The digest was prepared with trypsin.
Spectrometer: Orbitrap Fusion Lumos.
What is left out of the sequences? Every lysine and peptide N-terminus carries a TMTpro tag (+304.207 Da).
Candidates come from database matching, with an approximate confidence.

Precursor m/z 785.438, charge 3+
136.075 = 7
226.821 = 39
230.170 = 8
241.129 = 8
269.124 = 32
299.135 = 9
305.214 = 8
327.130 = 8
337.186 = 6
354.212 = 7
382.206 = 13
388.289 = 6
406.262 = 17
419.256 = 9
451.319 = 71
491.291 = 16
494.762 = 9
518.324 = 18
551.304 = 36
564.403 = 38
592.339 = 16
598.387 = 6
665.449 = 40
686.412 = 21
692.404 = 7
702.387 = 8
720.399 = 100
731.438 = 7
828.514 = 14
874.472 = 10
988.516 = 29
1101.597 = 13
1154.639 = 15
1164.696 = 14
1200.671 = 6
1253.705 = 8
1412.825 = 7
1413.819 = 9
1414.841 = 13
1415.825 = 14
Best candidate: WTQPGNIVTN(-nh3)GAYTLK
Reliability: 0.70
Lower-ranked matches: other, probability 0.30
Measured neutral mass: 2353.292 Da
Assignments:
136.075 = 7 Imm-Y
226.821 = 39 unassigned
230.170 = 8 unassigned
241.129 = 8 unassigned
269.124 = 32 int. PGN
299.135 = 9 unassigned
305.214 = 8 tag ion
327.130 = 8 int. TN(-nh3)GA
337.186 = 6 unassigned
354.212 = 7 unassigned
382.206 = 13 int. PGNI
388.289 = 6 unassigned
406.262 = 17 unassigned
419.256 = 9 unassigned
451.319 = 71 y1
491.291 = 16 b1
494.762 = 9 unassigned
518.324 = 18 unassigned
551.304 = 36 unassigned
564.403 = 38 y2
592.339 = 16 b2
598.387 = 6 unassigned
665.449 = 40 y3
686.412 = 21 unassigned
692.404 = 7 a3
702.387 = 8 b3-H2O
720.399 = 100 b3
731.438 = 7 unassigned
828.514 = 14 y4
874.472 = 10 b5
988.516 = 29 b6
1101.597 = 13 b7
1154.639 = 15 y8
1164.696 = 14 unassigned
1200.671 = 6 b8
1253.705 = 8 y9
1412.825 = 7 unassigned
1413.819 = 9 unassigned
1414.841 = 13 unassigned
1415.825 = 14 unassigned